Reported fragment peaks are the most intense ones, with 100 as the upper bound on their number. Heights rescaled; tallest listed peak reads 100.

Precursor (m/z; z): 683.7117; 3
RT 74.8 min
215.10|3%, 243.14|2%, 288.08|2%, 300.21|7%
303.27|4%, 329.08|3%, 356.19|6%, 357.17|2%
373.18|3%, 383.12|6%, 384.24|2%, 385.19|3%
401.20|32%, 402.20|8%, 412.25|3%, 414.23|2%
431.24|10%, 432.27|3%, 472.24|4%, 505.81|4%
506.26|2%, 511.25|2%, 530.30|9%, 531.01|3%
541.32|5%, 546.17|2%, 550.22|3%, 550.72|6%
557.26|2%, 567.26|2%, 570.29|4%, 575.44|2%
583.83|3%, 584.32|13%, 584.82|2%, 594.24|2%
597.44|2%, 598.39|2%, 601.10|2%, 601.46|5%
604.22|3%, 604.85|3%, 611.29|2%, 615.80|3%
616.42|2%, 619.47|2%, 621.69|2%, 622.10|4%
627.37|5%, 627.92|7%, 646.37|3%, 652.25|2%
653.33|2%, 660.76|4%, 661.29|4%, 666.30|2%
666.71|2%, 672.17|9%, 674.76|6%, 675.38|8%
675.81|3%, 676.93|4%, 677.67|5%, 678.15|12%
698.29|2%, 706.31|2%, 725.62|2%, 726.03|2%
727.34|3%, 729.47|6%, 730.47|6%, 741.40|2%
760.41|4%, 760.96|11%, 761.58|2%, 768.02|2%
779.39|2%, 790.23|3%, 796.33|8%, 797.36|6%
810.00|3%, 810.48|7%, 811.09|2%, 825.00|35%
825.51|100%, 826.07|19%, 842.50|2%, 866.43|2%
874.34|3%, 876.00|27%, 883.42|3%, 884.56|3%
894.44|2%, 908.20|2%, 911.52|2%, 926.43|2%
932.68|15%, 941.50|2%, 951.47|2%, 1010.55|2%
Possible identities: {"GELTPVTNVKPGDTVIVGPR": 0.99}
Mods: none
Calculated monoisotopic mass: 2048.1266 Da
Precursor error: -6.5 ppm
Matched intensity: 21%
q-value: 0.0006
Neutral mass: 2048.113 Da
Stretches of unproven order: G1-L3, P5-T7, N8-K10, P11-D13, T14-V15, I16-R20
Identified fragments: 825.00 = y16²⁺, 401.20 = b4, 584.32 = y17³⁺, 678.15 = precursor-H2O³⁺, 402.20 = b4+i, 300.21 = b3, 541.32 = y5, 1010.55 = y10, 741.40 = y7, 698.29 = b7

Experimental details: Sample species: Prymnesium parvum. Sample details: strain: 12B1; material: lyophilized cell pellet; extract: tryptic peptides (urea/SDS lysate). Cleaved with trypsin. Instrument and fragmentation method: Orbitrap Fusion, CID. The fragment scans are low resolution (about ±0.5 m/z).